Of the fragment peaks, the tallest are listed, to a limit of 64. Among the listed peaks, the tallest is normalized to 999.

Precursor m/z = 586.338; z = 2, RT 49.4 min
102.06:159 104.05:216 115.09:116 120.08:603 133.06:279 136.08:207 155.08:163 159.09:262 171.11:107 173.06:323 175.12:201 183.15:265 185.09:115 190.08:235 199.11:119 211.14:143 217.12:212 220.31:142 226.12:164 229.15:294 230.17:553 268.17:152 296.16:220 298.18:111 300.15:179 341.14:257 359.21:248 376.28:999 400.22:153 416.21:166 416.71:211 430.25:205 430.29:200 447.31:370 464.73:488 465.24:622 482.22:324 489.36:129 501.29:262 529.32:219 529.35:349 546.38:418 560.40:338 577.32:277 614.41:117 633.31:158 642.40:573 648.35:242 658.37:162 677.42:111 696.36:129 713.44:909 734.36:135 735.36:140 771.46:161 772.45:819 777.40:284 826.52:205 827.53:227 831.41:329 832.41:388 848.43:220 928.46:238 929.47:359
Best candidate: [+229.1629]-VTVWGPLGN - 55%
Interpreted peaks: 133.06 y1, 159.09 W immonium, 173.06 y2-NH3, 190.08 y2, 230.17 intact tag, 400.22 y4, 430.29 b2, 529.35 b3, 772.45 b5

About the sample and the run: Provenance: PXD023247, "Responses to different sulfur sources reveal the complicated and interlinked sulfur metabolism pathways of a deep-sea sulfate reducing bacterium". The origin of the sample is Oceanidesulfovibrio marinus. Recorded for this sample: run type: fraction series; strain: CS1; material: cells. Digestion of the proteins employed trypsin. Recorded with HCD fragmentation (instrument: Q Exactive Plus).